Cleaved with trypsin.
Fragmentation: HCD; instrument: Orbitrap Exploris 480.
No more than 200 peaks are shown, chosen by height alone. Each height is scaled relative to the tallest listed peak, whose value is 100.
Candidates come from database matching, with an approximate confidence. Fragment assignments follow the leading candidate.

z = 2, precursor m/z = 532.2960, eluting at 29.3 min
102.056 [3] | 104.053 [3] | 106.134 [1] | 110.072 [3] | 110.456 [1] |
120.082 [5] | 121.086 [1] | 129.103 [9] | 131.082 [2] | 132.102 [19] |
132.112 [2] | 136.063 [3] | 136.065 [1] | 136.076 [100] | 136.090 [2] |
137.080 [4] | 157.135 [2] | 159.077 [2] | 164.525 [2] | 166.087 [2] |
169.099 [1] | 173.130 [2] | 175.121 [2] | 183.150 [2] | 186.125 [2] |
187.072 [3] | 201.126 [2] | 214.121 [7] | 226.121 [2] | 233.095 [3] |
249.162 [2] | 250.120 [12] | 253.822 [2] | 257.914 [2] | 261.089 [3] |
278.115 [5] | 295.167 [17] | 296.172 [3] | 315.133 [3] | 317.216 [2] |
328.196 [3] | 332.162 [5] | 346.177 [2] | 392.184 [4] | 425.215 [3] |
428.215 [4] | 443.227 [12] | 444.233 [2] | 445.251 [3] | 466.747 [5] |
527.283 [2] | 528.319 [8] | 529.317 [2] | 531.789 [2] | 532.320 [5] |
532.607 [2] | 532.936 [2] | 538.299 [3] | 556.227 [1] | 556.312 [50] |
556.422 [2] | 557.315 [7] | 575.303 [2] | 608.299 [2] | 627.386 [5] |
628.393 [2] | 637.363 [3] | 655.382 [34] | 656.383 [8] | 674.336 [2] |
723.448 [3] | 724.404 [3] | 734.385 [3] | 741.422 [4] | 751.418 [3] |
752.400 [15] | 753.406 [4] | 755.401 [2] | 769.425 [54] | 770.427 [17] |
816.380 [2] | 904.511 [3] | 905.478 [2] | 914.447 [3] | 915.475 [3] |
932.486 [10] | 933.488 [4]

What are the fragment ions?
- 132.102: y1
- 295.167: y2
- 186.125: b2
- 443.227: b5
- 556.312: b6
- 655.382: b7
- 328.196: b7^2
- 769.425: b8
- 932.486: b9
- 466.747: b9^2
- 392.184: y3-NH3
- 169.099: b2-NH3
- 226.121: b3-NH3
- 425.215: b5-H2O
- 538.299: b6-H2O
- 751.418: b8-H2O
- 752.400: b8-NH3
- 528.319: a6
- 627.386: a7
- 214.121: int(VN)
- 250.120: int(NY-CO)
- 278.115: int(NY)
- 315.133: int(GGAE)
- 102.056: imm E
- 136.076: imm Y
- 137.080: imm Y isotope
- 296.172: y2 isotope
- 444.233: b5 isotope
- 557.315: b6 isotope
- 628.393: a7 isotope
- 656.383: b7 isotope
- 753.406: b8-NH3 isotope
- 770.427: b8 isotope
- 933.488: b9 isotope

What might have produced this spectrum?
KGGAEIVNYL (prob. 0.99)

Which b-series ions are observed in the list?
b2, b5, b6, b7, b8 and b9.

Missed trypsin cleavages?
Cleavage was missed after K1, for a total of 1.

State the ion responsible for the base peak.
m/z 136.076 corresponds to imm Y, i.e. the immonium ion of tyrosine.

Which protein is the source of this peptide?
Malate dehydrogenase (mdh, A0A6N7IQP1, Desulfofundulus thermobenzoicus), residues 212 to 221; it is shared, with other genes numbering 1.